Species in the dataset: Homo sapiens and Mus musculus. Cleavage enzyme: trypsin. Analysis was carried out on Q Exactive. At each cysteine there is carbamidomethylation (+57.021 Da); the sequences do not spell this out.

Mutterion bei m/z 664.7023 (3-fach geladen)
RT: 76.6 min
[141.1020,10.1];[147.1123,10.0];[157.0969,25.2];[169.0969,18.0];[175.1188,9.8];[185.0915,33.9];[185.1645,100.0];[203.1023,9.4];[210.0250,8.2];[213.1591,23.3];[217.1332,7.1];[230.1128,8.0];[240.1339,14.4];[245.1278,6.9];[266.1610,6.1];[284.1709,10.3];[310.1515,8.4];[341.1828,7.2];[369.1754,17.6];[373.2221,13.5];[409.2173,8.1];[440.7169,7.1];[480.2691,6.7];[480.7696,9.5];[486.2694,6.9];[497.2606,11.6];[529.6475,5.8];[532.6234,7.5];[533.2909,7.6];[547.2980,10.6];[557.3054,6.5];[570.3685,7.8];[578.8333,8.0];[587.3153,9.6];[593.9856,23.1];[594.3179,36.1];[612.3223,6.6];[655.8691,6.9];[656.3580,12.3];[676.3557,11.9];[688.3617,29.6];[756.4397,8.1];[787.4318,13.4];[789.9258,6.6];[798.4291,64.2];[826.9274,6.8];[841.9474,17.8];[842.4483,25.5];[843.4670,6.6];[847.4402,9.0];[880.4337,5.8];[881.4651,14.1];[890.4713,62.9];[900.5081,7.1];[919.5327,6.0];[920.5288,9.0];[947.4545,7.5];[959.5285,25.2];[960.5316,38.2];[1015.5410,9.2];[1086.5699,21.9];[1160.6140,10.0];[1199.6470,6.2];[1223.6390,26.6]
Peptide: VIPSPFKHADIVTTTTHK
Est. probability: 99%
Monoisotopic mass: 1991.0840 Da
Mass error: +0.5 ppm
Taxon: Homo sapiens
Assigned peaks:
ion	m/z
a2	185.1645
y14++	798.4291
y16++	890.4713
b9-NH3	960.5316
y16+++ 13C	594.3179
int PS	185.0915
y6	688.3617
y11	1223.6390
y15++ 13C	842.4483
int PS-CO	157.0969
b2	213.1591
y16+++	593.9856
y10	1086.5699
y15++	841.9474
y16-H2O++	881.4651
int PFK	373.2221
y7	787.4318
y2	284.1709
y1	147.1123
y5	587.3153
b9-NH3++	480.7696
int TT	203.1023
y9	1015.5410
y8	900.5081
int PF-CO	217.1332
int PF	245.1278
y4	486.2694
b9-H2O++	480.2691
y14-NH3++	789.9258
y11++	612.3223
int PSPFK	557.3054
y2-H2O	266.1610